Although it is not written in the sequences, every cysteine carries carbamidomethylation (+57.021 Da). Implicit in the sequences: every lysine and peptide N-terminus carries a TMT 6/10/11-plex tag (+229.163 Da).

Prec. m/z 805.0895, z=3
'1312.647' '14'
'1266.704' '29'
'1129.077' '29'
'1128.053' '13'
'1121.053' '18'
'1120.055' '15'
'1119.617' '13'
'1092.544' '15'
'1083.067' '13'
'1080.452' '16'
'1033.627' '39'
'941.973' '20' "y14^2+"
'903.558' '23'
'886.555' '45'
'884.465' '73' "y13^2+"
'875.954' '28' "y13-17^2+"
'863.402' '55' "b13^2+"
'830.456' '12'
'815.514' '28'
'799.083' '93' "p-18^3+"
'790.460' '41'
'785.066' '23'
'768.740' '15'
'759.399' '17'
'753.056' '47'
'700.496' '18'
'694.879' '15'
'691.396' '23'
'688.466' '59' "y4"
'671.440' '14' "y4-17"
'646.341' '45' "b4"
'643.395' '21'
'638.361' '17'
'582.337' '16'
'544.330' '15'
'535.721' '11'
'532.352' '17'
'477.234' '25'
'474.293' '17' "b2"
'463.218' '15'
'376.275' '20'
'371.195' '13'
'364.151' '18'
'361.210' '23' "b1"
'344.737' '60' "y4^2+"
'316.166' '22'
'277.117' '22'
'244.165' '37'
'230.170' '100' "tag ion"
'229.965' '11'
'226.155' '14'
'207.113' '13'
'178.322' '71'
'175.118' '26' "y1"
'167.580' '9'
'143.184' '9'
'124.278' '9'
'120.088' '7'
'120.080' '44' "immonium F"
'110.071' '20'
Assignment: MLGN(deam)GRLEAMCFDGVKR
Confidence: fairly confident
Formula: C97[13C]8H175N27[15N]2O29S3
Intensity explained: 41%
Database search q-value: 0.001
Neutral mass: 2412.247 Da
Residues the ladder does not order: G5-D13, G14-K16

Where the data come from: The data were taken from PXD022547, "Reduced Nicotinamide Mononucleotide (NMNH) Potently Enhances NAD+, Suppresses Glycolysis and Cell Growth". The origin of the sample is Homo sapiens. The sample: material: cultured cells. Digestion: trypsin. The measurements used Orbitrap Fusion Lumos as the mass spectrometer and HCD for fragmentation.